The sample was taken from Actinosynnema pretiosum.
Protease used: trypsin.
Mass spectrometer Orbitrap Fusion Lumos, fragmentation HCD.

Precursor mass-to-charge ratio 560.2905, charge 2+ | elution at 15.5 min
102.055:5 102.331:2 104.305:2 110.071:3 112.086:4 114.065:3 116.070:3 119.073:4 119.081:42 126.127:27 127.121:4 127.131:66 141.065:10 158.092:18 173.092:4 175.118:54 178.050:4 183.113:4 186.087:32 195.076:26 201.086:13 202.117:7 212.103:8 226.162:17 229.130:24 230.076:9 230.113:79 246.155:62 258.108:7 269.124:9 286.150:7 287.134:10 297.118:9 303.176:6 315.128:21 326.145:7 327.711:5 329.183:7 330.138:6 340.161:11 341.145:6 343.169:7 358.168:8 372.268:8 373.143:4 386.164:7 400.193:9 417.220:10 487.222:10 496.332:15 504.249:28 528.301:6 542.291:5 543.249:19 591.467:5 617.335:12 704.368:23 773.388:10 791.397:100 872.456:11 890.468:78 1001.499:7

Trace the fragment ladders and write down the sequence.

Precursor m/z 560.2905 at 2+ works out to 1118.566 Da neutral mass.

y series, read from the C-terminus, starting from water plus a proton (19.018):
y1 175.118: +156.100 = R
y2 303.176: +128.058 = Q
y? 417.220: +114.044 = a mass that would fit N, or G + G
y? 504.249: +87.029 = S
y? 617.335: +113.086 = L/I
y? 704.368: +87.033 = S
y? 791.397: +87.029 = S
y? 890.468: +99.071 = V
Between the last y ion and the whole peptide (MH+): 229.11 = a gap, perhaps Q + T

Stepping through the b ions from the N-terminus, beginning from a proton (1.007):
b2 230.113: +229.106 = a gap, perhaps Q + T
b3 329.183: +99.070 = V

From these steps alone: <gap 229.106>VSSLS<gap 114.044>QR. Mass does not tell L from I, so L stands for either.

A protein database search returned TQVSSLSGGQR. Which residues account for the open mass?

TQ accounts for the 229.106 gap (calc. 229.106).
GG accounts for the 114.044 gap (calc. 114.043).
Total: 1118.568 Da calculated, 1118.566 Da from the precursor.

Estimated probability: 99%
Labelled peaks: 175.118 = y1; 303.176 = y2; 417.220 = y4; 504.249 = y5; 617.335 = y6; 704.368 = y7; 791.397 = y8; 890.468 = y9; 230.113 = b2; 329.183 = b3; 158.092 = y1-NH3; 286.150 = y2-NH3; 343.169 = y3-NH3; 400.193 = y4-NH3; 487.222 = y5-NH3; 773.388 = y8-H2O; 872.456 = y9-H2O; 1001.499 = y10-NH3; 212.103 = b2-H2O; 202.117 = a2; 186.087 = internal-GQ; 330.138 = internal-SGGQ; 112.086 = imm R-NH3